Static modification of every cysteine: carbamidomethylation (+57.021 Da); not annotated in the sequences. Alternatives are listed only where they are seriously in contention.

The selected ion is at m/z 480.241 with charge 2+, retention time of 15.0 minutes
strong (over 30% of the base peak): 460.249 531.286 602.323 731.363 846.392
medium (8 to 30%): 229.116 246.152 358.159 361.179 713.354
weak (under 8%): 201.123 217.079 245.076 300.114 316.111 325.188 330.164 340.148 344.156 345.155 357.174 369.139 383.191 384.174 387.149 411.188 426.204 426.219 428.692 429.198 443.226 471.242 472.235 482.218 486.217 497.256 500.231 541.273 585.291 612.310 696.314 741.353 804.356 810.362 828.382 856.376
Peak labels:
y(8) 846.392
y(7) 731.363
y(6) 602.323
y(5) 531.286
y(4) 460.249
y(3) 361.179
y(2) 246.152
b(3) 358.159
y(7)-H2O 713.354
b(2) 229.116
int(DEA) 316.111
y(8)-H2O 828.382
y(3)-NH3 344.156
int(DE) 245.076
int(DEAA) 387.149
b(3)-H2O 340.148
b(5) 500.231
b(4) 429.198
a(3) 330.164
int(DE-CO) 217.079
y(6)-NH3 585.291
int(AAVD) 357.174
b(4)-H2O 411.188
a(2) 201.123
b(5)-H2O 482.218
b(7)-H2O 696.314
y(4)-NH3 443.226
a(5) 472.235
Rank 1: LDEAAVDAR
Match confidence: confident
Other contenders: none found
Mods: none
Calculated mass: 958.4720 Da
Intensity explained: 95%
Species: Mycobacterium phage
Observed mass: 958.467 Da
Order taken from the database: A8-R9

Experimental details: This one is from Mycobacterium phage Bxb1. Pelleted phage particles lysed in 5% SDS/TEAB, S-trap trypsin digestion, desalting; nanoElute 2 with Aurora C18 column, 60 min gradient, timsTOF Pro 2 DDA-PASEF. Experimental condition: material: purified phage particles; extract: SDS lysate, S-trap tryptic digest. Proteolytic enzyme: trypsin. Spectra from timsTOF Pro 2.